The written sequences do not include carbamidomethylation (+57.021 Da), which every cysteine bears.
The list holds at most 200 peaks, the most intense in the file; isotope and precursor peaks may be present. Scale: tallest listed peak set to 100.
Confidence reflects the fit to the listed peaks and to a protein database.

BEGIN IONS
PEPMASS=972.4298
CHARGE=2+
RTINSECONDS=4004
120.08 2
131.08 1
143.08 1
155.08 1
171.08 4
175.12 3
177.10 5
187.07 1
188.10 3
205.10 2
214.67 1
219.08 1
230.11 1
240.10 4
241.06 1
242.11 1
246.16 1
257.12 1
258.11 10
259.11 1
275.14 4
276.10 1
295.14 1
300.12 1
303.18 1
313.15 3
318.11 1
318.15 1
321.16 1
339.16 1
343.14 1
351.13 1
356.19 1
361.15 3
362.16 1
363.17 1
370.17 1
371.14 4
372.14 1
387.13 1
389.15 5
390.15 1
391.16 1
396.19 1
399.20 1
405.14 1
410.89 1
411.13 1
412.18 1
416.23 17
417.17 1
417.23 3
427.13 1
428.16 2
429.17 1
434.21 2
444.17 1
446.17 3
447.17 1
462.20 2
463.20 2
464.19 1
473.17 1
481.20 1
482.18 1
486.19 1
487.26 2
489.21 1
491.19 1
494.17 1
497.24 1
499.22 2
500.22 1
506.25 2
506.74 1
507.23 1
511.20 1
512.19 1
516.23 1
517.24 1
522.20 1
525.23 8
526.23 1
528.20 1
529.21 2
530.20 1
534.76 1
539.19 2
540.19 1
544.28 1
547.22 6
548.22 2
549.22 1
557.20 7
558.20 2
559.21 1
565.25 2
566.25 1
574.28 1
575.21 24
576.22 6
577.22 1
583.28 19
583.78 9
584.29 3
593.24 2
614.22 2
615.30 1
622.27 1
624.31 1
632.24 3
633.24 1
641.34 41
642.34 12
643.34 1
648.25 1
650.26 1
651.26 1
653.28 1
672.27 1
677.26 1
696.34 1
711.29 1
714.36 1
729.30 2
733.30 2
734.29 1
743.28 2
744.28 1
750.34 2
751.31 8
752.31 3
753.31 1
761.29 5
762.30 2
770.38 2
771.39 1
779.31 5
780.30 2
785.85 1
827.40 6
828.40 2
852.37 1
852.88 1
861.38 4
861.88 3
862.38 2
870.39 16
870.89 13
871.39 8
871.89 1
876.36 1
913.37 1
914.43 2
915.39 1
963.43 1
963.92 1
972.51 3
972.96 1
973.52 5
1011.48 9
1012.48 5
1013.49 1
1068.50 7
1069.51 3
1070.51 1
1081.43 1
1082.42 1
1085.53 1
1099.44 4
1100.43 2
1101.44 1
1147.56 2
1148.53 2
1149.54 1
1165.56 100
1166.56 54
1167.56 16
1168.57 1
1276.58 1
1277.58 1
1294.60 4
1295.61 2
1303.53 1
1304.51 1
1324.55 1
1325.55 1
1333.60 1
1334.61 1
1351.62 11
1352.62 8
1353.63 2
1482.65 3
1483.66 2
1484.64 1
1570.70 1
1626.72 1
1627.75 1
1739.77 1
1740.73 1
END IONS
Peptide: GFP(ox)GSMGEPGPSGEPGAP(ox)GAR [moderate, 75%]
Observed mass: 1942.845 Da
Marked peaks: 1165.56 -> y13, 1166.56 -> y13 isotope, 641.34 -> y7, 575.21 -> int P(ox)GSMGE, 583.28 -> y13++, 416.23 -> y4, 1167.56 -> y13 2nd isotope, 870.39 -> y19++, 870.89 -> y19++ isotope, 642.34 -> y7 isotope, 1351.62 -> y15, 258.11 -> int P(ox)GS, 583.78 -> y13++ isotope, 1011.48 -> y11, 751.31 -> a8, 871.39 -> y19++ 2nd isotope, 1352.62 -> y15 isotope, 525.23 -> int PGPSGE, 1068.50 -> y12, 827.40 -> y9, 576.22 -> int P(ox)GSMGE isotope, 779.31 -> b8, 1012.48 -> y11 isotope, 761.29 -> b8-H2O, 389.15 -> int P(ox)GSM, 177.10 -> a2, 171.08 -> int P(ox)G, 1294.60 -> y14, 240.10 -> int P(ox)GS-H2O, 861.38 -> y19-H2O++, 1069.51 -> y12 isotope, 861.88 -> y19-H2O++ isotope, 175.12 -> y1, 1482.65 -> y16, 417.23 -> y4 isotope, 584.29 -> y13++ 2nd isotope, 446.17 -> int P(ox)GSMG, 313.15 -> int AP(ox)GA, 752.31 -> a8 isotope, 1353.63 -> y15 2nd isotope, 1295.61 -> y14 isotope, 1148.53 -> y13-NH3, 914.43 -> y10, 770.38 -> y8, 506.25 -> y11++, 593.24 -> b6, 762.30 -> b8-H2O isotope, 120.08 -> imm. F, 862.38 -> y19-H2O++ 2nd isotope, 565.25 -> a6, 434.21 -> a5, 1483.66 -> y16 isotope, 487.26 -> y5, 462.20 -> b5, 205.10 -> b2, 828.40 -> y9 isotope, 780.30 -> b8 isotope, 399.20 -> y4-NH3, 526.23 -> int PGPSGE isotope, 643.34 -> y7 2nd isotope, 624.31 -> y7-NH3, 544.28 -> y6, 622.27 -> a7, 577.22 -> int P(ox)GSMGE 2nd isotope, 1013.49 -> y11 2nd isotope, 318.11 -> int MGE, 1626.72 -> y18, 1149.54 -> y13-NH3 isotope, 1276.58 -> y14-H2O, 1739.77 -> y19, 1168.57 -> y13 3rd isotope, 534.76 -> y12++, 650.26 -> b7, 187.07 -> int GE, 497.24 -> y11-H2O++, 1303.53 -> b14, 390.15 -> int P(ox)GSM isotope, 219.08 -> int SM, 303.18 -> y3, 259.11 -> int P(ox)GS isotope, 405.14 -> int SMGE, 1070.51 -> y12 2nd isotope, 143.08 -> int P(ox)G-CO, 1333.60 -> y15-H2O, 574.28 -> y13-H2O++, 753.31 -> a8 2nd isotope, 155.08 -> int PG, 242.11 -> int GPS, 1277.58 -> y14-H2O isotope, 1334.61 -> y15-H2O isotope, 871.89 -> y19++ 3rd isotope, 339.16 -> int PGPS, 246.16 -> y2, 566.25 -> a6 isotope, 318.15 -> b3, 396.19 -> int PGPSG, 276.10 -> int GSM, 876.36 -> b9, 963.92 -> p-H2O++ isotope, 651.26 -> b7 isotope, 447.17 -> int P(ox)GSMG isotope, 963.43 -> p-H2O++

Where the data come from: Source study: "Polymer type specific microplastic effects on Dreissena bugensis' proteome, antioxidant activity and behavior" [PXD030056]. The sample under study is from Dreissena rostriformis bugensis. Cleavage enzyme: trypsin. Instrument | Q Exactive HF-X.